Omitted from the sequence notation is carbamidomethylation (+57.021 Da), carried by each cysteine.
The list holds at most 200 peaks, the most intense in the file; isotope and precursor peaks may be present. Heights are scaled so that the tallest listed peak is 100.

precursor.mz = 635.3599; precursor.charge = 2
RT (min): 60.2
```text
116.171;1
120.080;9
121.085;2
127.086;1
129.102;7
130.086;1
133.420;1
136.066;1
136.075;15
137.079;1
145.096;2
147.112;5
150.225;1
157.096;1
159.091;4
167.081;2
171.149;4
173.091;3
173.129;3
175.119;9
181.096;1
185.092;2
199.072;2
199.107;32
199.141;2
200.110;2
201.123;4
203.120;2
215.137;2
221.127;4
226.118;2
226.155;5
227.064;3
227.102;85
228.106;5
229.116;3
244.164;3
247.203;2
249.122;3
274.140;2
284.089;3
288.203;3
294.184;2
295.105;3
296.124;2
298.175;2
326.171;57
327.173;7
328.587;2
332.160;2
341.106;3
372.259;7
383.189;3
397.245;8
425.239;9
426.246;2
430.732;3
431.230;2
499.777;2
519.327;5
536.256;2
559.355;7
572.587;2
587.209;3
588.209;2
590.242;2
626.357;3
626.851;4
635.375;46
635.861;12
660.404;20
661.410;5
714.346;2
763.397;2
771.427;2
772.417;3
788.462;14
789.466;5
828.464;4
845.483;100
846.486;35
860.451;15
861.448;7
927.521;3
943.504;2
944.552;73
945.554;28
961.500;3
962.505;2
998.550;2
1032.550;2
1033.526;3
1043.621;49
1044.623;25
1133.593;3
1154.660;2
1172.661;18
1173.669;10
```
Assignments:
845.483 y8
227.102 b2
944.552 y9
326.171 b3
1043.621 y10
846.486 y8 iso1
199.107 a2
945.554 y9 iso1
1044.623 y10 iso1
660.404 y6
1172.661 y11
788.462 y7
1173.669 y11 iso1
425.239 b4
175.119 y1
397.245 a4
129.102 internal-VG-CO
327.173 b3 iso1
559.355 y5
228.106 b2 iso1
661.410 y6 iso1
789.466 y7 iso1
828.464 y8-NH3
626.851 prec-NH3++
201.123 internal-EV-CO
229.116 internal-EV
626.357 prec-H2O++
927.521 y9-NH3
288.203 y2
426.246 b4 iso1
1154.660 y11-H2O
200.110 a2 iso1
298.175 a3
157.096 internal-VG
Top hit: PEVVGQTSALLR
Assignment confidence: high
Other contenders: none
Molecular formula: C55H96N16O18; Mass error: -2.8 ppm; Share of listed intensity explained: 72%; Bonds covered: 9 of 11; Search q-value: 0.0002; Protein: Retinol-binding protein 3 (RBP3, P10745); Organism: Homo sapiens

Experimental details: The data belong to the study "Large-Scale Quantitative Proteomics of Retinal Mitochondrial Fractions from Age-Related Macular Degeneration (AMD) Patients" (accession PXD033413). The material is from Homo sapiens. Digestion protease: trypsin. Which instrument? Orbitrap Fusion Lumos.